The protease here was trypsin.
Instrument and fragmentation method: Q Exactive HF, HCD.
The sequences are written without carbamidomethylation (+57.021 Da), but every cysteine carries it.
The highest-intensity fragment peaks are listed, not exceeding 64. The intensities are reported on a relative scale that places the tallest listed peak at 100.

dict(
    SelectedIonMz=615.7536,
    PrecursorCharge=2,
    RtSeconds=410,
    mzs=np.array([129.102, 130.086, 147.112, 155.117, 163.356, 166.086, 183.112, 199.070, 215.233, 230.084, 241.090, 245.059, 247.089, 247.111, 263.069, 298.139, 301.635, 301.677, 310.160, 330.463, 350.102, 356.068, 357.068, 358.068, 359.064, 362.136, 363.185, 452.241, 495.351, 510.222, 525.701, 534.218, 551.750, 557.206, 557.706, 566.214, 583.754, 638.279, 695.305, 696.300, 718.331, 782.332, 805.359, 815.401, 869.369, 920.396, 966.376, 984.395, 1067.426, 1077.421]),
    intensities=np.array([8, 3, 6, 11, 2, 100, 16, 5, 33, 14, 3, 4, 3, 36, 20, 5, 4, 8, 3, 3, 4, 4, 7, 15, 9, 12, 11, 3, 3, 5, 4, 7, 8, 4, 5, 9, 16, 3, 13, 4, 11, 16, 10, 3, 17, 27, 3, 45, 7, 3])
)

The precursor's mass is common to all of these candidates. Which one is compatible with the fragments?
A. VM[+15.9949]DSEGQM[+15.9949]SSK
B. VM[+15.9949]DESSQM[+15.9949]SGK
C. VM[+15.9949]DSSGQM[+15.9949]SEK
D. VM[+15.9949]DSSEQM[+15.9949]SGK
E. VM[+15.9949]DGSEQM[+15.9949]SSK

Chosen: C (VM[+15.9949]DSSGQM[+15.9949]SEK).

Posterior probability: 99%
Assigned peaks: 129.102 is y1-H2O, 130.086 is y1-NH3, 147.112 is y1, 183.112 is b2-CH4SO, 247.111 is b2, 298.139 is b3-CH4SO, 350.102 is internal M[+15.9949]DS, 362.136 is b3, 363.185 is y3, 510.222 is y4, 534.218 is y10-CH4SO++, 557.206 is y10-H2O++, 557.706 is y10-NH3++, 566.214 is y10++, 583.754 is prec-CH4SO++, 638.279 is y5, 695.305 is y6, 718.331 is y7-CH4SO, 782.332 is y7, 869.369 is y8, 920.396 is y9-CH4SO, 966.376 is y9-H2O, 984.395 is y9, 1067.426 is y10-CH4SO